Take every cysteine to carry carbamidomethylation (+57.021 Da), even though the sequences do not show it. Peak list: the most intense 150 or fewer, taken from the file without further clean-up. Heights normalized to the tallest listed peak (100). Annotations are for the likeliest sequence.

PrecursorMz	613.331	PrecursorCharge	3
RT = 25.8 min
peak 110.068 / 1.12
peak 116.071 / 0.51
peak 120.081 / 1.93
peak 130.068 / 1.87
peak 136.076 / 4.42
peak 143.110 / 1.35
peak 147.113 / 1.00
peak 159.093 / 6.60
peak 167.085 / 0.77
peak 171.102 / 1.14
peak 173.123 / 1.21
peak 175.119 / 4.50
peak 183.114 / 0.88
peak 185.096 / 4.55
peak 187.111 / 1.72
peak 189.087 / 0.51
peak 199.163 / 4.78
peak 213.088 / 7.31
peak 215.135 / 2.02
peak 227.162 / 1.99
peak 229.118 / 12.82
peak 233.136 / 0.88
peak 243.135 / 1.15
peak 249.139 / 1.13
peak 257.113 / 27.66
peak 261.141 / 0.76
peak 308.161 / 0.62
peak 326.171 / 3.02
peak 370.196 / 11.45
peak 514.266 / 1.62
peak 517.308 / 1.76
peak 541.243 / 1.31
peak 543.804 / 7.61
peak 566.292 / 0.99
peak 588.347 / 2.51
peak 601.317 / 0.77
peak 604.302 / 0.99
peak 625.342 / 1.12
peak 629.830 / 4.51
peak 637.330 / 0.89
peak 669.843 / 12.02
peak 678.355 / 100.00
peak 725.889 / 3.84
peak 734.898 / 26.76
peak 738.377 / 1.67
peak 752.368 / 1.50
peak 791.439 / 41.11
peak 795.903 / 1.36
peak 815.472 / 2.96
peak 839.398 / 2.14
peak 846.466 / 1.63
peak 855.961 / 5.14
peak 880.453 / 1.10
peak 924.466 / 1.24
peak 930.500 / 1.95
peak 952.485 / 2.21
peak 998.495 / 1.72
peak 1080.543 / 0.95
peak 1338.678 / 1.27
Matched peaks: 175.119 -> y1 +R, 517.308 -> y4 +IQT, 588.347 -> y5 +A, 815.472 -> y7 +NL, 930.500 -> y8 +D, 543.804 -> y9²⁺ +R, 601.317 -> y10²⁺ +D, 629.830 -> y11²⁺ +G, 678.355 -> y12²⁺ +P, 734.898 -> y13²⁺ +L, 791.439 -> y14²⁺ +L, 855.961 -> y15²⁺ +E, 257.113 -> b2 +(+26)-TE, 370.196 -> b3 +L, 1338.678 -> y12-NH3, 669.843 -> y12-NH3²⁺, 725.889 -> y13-H2O²⁺, 229.118 -> a2, 243.135 -> int EL
Best hit: (+26)-TELLPGDRDNLAIQTR - 0.80
Measured neutral mass: 1836.971 Da

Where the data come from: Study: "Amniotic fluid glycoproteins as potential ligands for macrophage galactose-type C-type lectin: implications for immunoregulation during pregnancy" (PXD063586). Taxon: Homo sapiens. The study tests whether human amniotic fluid glycoproteins bind the macrophage galactose-type C-type lectin (MGL, CLEC10A), a possible immunoregulatory route during pregnancy. Amniotic fluid proteins were isolated by MGL pull-down and by the GalNAc-binding lectins WFL and VVL, and identified by LC-MS/MS. MGL-isolated proteins were also separated by gel into fractions. Sample details: material: amniotic fluid. The enzyme used for digestion was trypsin. Instrument = Orbitrap Exploris 480.